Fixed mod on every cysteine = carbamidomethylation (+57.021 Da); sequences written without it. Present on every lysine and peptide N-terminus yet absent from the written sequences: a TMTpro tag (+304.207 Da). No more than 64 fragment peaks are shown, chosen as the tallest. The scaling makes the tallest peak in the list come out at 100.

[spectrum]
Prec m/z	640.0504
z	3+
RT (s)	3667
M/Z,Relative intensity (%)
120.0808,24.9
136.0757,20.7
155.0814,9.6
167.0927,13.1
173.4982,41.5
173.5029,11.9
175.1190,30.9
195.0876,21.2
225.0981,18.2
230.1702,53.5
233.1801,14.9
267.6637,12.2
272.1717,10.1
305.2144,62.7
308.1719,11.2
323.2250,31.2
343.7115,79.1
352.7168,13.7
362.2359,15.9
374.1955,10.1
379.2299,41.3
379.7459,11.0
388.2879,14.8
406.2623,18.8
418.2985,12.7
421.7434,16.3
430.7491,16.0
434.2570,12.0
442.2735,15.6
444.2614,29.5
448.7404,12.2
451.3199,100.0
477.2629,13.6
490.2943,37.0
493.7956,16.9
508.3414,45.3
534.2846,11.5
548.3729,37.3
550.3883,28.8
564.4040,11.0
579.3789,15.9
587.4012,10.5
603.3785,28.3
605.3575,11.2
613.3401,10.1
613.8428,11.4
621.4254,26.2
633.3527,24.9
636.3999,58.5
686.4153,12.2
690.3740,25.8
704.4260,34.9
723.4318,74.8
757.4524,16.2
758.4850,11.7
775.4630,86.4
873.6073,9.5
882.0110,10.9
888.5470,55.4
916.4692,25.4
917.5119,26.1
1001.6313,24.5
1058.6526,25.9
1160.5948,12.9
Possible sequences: {"GQITAILGHSGAGK": "80%", "GQITALLGHSGAGK": "20%"}
Leucine and isoleucine cannot be told apart here.
Ion assignments (top candidate): y1 = 451.3199, b5 = 775.4630, y5 = 723.4318, tag ion = 305.2144, y4 = 636.3999, b6 = 888.5470, y2 = 508.3414, b2 = 490.2943, b4 = 704.4260, b3 = 603.3785, y7 = 917.5119, b8 = 1058.6526, b7 = 1001.6313, GH internal = 195.0876, HS internal = 225.0981, y6-H2O 2+ = 421.7434, b5-H2O = 757.4524, y6 2+ = 430.7491, b1 = 362.2359, y3 = 579.3789, GH-CO internal = 167.0927, b4-H2O = 686.4153, LGH internal = 308.1719

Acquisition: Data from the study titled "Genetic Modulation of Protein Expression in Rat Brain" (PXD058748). The sample was prepared from Rattus norvegicus. Sample details: material: whole brain. The proteins were cleaved with trypsin. Spectra from Orbitrap Fusion, fragmentation method HCD.